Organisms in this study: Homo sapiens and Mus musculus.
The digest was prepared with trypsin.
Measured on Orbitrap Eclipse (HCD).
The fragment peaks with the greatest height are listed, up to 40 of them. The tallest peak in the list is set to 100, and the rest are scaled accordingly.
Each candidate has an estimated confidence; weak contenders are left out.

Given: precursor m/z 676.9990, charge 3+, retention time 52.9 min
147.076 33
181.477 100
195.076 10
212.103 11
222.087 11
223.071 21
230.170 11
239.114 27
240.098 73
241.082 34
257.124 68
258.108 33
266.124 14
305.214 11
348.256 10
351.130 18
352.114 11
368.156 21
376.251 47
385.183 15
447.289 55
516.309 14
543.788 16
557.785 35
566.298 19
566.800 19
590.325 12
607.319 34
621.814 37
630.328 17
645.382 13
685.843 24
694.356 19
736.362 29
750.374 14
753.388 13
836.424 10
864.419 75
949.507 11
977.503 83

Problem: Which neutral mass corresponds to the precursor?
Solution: 2027.975 Da, where the mass equals 3 times (m/z − 1.00728).

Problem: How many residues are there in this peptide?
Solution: Its length is 14 residues.

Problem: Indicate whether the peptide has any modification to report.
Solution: Yes, modified as follows: a TMTpro tag on the N-terminus and carbamidomethylation on C3.

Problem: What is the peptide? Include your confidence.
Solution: {"(tmtpro)-AAC(cam)EQLHQQQQQQQ": "99%"}

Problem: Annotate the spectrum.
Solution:
- 147.08: y1
- 376.25: b1
- 447.29: b2
- 607.32: b3
- 736.36: b4
- 864.42: b5
- 977.50: b6
- 557.79: b7 2+
- 621.81: b8 2+
- 685.84: b9 2+
- 257.12: y2-H2O
- 258.11: y2-NH3
- 385.18: y3-H2O
- 348.26: a1
- 836.42: a5
- 949.51: a6
- 266.12: HQ internal
- 305.21: cleaved tag

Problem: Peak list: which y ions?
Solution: y1.